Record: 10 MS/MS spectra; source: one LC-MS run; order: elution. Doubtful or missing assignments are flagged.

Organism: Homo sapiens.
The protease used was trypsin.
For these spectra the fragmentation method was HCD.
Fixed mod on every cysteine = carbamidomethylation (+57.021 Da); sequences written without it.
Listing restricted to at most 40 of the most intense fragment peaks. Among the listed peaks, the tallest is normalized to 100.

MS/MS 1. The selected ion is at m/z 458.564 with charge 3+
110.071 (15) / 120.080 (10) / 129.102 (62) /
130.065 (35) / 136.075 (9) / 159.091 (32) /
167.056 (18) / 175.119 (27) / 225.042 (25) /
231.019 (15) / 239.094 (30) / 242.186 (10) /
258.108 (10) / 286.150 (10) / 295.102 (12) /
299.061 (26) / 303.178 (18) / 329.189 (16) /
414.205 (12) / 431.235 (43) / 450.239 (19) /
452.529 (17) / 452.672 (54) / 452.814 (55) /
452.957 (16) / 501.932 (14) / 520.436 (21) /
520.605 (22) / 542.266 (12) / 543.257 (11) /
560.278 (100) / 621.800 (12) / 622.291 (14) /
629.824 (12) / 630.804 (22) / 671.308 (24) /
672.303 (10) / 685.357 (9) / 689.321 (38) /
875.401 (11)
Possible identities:
1) LKEQWEEQQR (0.99)
Explained intensity: 44%
Precursor neutral mass: 1372.670 Da
Matched peaks: 175.12: y1 +R | 303.18: y2 +Q | 431.24: y3 +Q | 560.28: y4 +E | 689.32: y5 +E | 875.40: y6 +W | 630.80: y9^2 +KEQ | 242.19: b2 +LK | 286.15: y2-NH3 | 414.21: y3-NH3 | 542.27: y4-H2O | 543.26: y4-NH3 | 671.31: y5-H2O | 621.80: y9-H2O^2 | 622.29: y9-NH3^2 | 258.11: int(EQ) | 159.09: imm W

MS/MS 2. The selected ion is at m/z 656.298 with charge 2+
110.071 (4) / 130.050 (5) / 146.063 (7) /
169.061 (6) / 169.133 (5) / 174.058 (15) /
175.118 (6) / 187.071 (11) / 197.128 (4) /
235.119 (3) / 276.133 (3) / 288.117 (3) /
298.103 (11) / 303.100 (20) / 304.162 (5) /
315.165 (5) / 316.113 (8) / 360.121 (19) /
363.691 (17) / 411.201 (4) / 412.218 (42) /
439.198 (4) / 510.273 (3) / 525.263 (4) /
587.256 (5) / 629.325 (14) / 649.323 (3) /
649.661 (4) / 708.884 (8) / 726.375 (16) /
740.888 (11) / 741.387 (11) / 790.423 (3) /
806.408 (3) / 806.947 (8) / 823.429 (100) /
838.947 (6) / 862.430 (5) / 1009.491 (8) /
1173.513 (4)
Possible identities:
1) (+42.01)-MEGEPPPVEER (0.99)
Explained intensity: 76%
Precursor neutral mass: 1310.581 Da
Matched peaks: 175.12: y1 +R | 304.16: y2 +E | 629.33: y5 +PVE | 315.17: y5^2 | 726.38: y6 +P | 363.69: y6^2 | 823.43: y7 +P | 412.22: y7^2 | 1009.49: y9 +GE | 174.06: b1 +(+42.01)-M | 303.10: b2 +E | 360.12: b3 +G | 806.41: y7-NH3 | 146.06: a1 | 169.06: int(EG-H2O) | 169.13: int(PV-CO) | 187.07: int(EG) | 197.13: int(PV) | 298.10: int(EGE-H2O) | 316.11: int(EGE)

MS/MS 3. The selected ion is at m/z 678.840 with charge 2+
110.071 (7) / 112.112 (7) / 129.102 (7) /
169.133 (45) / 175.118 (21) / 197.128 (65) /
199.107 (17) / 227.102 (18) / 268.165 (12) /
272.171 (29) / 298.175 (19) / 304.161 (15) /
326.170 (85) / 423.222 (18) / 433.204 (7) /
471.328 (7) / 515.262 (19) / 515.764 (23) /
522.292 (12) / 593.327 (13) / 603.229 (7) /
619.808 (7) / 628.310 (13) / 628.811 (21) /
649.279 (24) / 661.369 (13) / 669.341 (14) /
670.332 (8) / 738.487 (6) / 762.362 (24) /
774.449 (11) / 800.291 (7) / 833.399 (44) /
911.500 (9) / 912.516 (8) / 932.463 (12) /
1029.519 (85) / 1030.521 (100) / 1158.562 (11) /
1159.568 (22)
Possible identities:
1) (+42.01)-VGEPVALSEEER (0.90)
Explained intensity: 56%
Precursor neutral mass: 1355.665 Da
Matched peaks: 175.12: y1 +R | 304.16: y2 +E | 433.20: y3 +E | 649.28: y5 +SE | 762.36: y6 +L | 833.40: y7 +A | 932.46: y8 +V | 1029.52: y9 +P | 515.26: y9^2 | 1158.56: y10 +E | 199.11: b2 +(+42.01)-VG | 268.17: int(PVA) | 326.17: int(EPV) | 515.76: y9^2 isotope | 1030.52: y9 isotope

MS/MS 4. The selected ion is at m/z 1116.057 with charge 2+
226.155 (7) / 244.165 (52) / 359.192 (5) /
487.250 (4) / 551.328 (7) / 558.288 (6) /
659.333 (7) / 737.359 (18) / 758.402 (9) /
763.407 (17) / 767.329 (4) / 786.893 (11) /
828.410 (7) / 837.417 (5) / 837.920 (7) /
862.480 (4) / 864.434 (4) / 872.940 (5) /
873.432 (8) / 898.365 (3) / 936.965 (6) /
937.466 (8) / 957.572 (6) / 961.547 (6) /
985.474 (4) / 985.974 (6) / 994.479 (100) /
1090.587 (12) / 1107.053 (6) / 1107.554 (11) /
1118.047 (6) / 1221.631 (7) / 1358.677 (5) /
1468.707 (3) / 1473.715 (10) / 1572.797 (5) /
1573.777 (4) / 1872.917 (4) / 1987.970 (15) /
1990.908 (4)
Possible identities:
1) (-17.03)-QLVARPDVVEMHDVTAQDPK (0.99)
Explained intensity: 88%
Precursor neutral mass: 2230.099 Da
Matched peaks: 244.17: y2 +PK | 359.19: y3 +D | 487.25: y4 +Q | 558.29: y5 +A | 659.33: y6 +T | 758.40: y7 +V | 873.43: y8 +D | 1468.71: y13 | 551.33: b5 | 763.41: b7 +PD | 862.48: b8 +V | 961.55: b9 +V | 1090.59: b10 +E | 1221.63: b11 +M | 1358.68: b12 +H | 1473.72: b13 +D | 737.36: b13^2 | 786.89: b14^2 +V | 837.42: b15^2 +T | 872.94: b16^2 +A | 1872.92: b17 +Q | 936.97: b17^2 | 994.48: b18^2 +D | 226.16: y2-H2O | 828.41: b15-H2O^2 | 985.47: b18-H2O^2 | 985.97: b18-NH3^2 | 1107.05: precursor-H2O^2 | 1107.55: precursor-NH3^2 | 837.92: b15^2 isotope | 937.47: b17^2 isotope

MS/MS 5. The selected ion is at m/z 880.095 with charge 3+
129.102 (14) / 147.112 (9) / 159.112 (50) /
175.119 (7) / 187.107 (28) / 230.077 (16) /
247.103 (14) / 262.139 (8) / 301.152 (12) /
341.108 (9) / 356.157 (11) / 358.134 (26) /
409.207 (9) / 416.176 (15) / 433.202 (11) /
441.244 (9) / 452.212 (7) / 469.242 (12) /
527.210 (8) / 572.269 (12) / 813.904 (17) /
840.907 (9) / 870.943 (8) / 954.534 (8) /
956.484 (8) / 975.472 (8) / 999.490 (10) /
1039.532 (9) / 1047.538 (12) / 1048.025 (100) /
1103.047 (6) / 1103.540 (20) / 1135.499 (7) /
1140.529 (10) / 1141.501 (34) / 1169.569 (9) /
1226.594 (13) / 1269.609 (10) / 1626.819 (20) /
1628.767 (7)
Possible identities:
1) SVNDQPSGNLPFLKPDDIQ(+0.98)YFDK (0.99)
Explained intensity: 77%
Precursor neutral mass: 2637.263 Da
Matched peaks: 147.11: y1 +K | 262.14: y2 +D | 409.21: y3 +F | 572.27: y4 +Y | 1141.50: y9 | 1269.61: y10 +K | 1626.82: y13 +PFL | 813.90: y13^2 | 999.49: y17^2 | 1048.03: y18^2 +P | 1169.57: y20^2 +DQ | 1226.59: y21^2 +N | 187.11: b2 +SV | 301.15: b3 +N | 416.18: b4 +D | 129.10: y1-H2O | 1103.05: y19-H2O^2 | 1103.54: y19-NH3^2 | 527.21: b5-NH3 | 159.11: a2 | 230.08: int(ND) | 356.16: int(PSGN) | 358.13: int(NDQ) | 469.24: int(PSGNL)

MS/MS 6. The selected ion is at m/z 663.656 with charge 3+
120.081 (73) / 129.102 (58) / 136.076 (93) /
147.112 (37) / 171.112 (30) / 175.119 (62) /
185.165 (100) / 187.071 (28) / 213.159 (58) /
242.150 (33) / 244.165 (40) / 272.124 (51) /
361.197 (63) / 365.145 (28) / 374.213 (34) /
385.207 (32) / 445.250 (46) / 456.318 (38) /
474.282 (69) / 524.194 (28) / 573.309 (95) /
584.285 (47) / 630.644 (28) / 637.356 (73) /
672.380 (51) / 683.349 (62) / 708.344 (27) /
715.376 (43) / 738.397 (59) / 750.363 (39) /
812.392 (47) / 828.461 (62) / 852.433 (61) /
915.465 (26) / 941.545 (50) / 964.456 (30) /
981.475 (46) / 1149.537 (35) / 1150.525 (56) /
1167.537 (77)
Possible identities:
1) VLYSNMLGEENTYLWR at M+1 (0.90)
Explained intensity: 50%
Precursor neutral mass: 1987.946 Da (M+1 peak)
Matched peaks: 175.12: y1 +R | 361.20: y2 +W | 474.28: y3 +L | 738.40: y5 +TY | 852.43: y6 +N | 981.48: y7 +E | 1167.54: y9 +GE | 584.29: y9^2 | 213.16: b2 +VL | 708.34: b6 | 964.46: y7-NH3 | 1149.54: y9-H2O | 1150.53: y9-NH3 | 445.25: b4-H2O | 185.17: a2 | 171.11: int(LG) | 187.07: int(GE) | 365.15: int(YSN) | 136.08: imm Y
Probably mixed in: GVDILLTSPWPK [z=2] - 147.11: y1 | 244.17: y2 | 272.12: b3 | 385.21: b4 | 715.38: y6 | 828.46: y7 | 941.55: y8

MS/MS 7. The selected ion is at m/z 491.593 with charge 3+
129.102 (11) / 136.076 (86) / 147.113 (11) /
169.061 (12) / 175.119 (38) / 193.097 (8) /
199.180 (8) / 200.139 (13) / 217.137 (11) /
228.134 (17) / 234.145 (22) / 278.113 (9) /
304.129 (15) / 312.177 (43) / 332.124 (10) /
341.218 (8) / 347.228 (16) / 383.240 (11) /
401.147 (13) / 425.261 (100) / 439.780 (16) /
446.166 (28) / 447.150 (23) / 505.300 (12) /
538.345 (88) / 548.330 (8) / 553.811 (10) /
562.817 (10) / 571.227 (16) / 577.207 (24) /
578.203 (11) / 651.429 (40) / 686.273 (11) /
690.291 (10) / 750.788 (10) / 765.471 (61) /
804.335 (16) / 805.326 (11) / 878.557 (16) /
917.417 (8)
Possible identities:
1) QGYN(+0.98)MLNLLIHR (0.95)
Explained intensity: 77%
Precursor neutral mass: 1471.757 Da
Matched peaks: 175.12: y1 +R | 312.18: y2 +H | 425.26: y3 +I | 538.35: y4 +L | 651.43: y5 +L | 765.47: y6 +N | 383.24: y6^2 | 878.56: y7 +L | 439.78: y7^2 | 505.30: y8^2 +M | 562.82: y9^2 +N(+0.98) | 169.06: b2-NH3 | 332.12: b3-NH3 | 446.17: b4-H2O | 447.15: b4-NH3 | 577.21: b5-H2O | 690.29: b6-H2O | 804.34: b7-H2O | 917.42: b8-H2O | 200.14: int(LN-CO) | 228.13: int(LN) | 341.22: int(LNL) | 136.08: imm Y

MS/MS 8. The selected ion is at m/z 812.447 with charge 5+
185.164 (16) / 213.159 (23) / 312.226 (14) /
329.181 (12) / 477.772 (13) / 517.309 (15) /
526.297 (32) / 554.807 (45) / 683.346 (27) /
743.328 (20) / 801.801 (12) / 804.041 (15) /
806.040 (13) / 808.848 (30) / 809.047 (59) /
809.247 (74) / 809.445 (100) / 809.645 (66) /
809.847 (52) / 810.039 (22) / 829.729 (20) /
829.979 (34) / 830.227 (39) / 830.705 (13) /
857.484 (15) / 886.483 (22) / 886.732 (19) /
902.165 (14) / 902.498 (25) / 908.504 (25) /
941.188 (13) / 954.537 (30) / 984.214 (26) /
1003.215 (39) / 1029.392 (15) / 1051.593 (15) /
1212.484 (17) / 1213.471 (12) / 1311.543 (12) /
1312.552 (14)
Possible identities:
1) QAEREEKRVLGLVLLRGENLVSMTVEGPPPKDTGIAR (0.60)
Precursor neutral mass: 4057.199 Da
Matched peaks: 517.31: y5 | 857.48: y8 +PKD | 954.54: y9 +P | 477.77: y9^2 | 1051.59: y10 +P | 526.30: y10^2 | 554.81: y11^2 +G | 743.33: b6 | 801.80: b21^3 | 941.19: b25^3 | 984.21: b26^3 +E | 1003.22: b27^3 +G | 808.85: precursor-H2O^5 | 809.05: precursor-NH3^5 | 809.25: precursor-NH3^5 isotope | 809.45: precursor-NH3^5 2nd isotope | 809.65: precursor-NH3^5 3rd isotope

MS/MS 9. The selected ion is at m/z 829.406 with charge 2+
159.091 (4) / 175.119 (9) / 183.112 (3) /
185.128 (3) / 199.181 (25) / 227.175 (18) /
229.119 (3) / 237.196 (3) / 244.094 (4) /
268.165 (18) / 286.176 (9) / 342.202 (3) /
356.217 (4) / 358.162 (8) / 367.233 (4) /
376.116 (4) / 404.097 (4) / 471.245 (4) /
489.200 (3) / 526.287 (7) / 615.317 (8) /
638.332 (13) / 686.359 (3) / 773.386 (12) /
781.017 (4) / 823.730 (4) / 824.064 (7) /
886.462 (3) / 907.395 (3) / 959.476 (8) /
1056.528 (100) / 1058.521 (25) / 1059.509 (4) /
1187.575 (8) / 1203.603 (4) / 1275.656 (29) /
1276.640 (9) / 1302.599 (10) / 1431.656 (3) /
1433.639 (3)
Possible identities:
1) LLEN(+0.98)MPMPWEQIR (0.99)
Explained intensity: 51%
Precursor neutral mass: 1656.797 Da
Matched peaks: 175.12: y1 +R | 959.48: y7 | 1056.53: y8 +P | 1187.58: y9 +M | 1302.60: y10 +N(+0.98) | 227.18: b2 +LL | 356.22: b3 +E | 471.25: b4 +N(+0.98) | 199.18: a2 | 358.16: int(LEN(+0.98)) | 376.12: int(EN(+0.98)M) | 489.20: int(LEN(+0.98)M) | 159.09: imm W

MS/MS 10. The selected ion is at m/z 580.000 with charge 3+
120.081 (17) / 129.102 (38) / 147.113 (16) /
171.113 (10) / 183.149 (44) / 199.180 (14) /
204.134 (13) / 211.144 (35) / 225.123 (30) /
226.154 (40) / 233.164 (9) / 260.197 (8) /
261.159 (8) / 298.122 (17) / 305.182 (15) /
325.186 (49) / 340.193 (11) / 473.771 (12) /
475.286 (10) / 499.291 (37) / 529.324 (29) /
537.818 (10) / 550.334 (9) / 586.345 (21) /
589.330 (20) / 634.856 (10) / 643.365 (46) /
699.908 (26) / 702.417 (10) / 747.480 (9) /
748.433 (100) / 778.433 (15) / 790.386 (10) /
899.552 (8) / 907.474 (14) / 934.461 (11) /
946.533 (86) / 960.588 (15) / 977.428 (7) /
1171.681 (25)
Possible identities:
1) (+42.01)-SLPLNPKPFLNGLTGK (0.99)
Explained intensity: 82%
Precursor neutral mass: 1736.978 Da
Matched peaks: 147.11: y1 +K | 204.13: y2 +G | 305.18: y3 +T | 475.29: y5 +GL | 589.33: y6 +N | 702.42: y7 +L | 946.53: y9 +PF | 473.77: y9^2 | 537.82: y10^2 +K | 1171.68: y11 +P | 586.35: y11^2 | 643.37: y12^2 +N | 699.91: y13^2 +L | 748.43: y14^2 +P | 499.29: y14^3 | 129.10: y1-H2O | 634.86: y12-NH3^2 | 225.12: b2-H2O | 171.11: int(GL) | 183.15: int(LP-CO) | 211.14: int(LP) | 226.15: int(PK) | 233.16: int(FL-CO) | 261.16: int(FL) | 325.19: int(PLN) | 550.33: int(PLNPK) | 120.08: imm F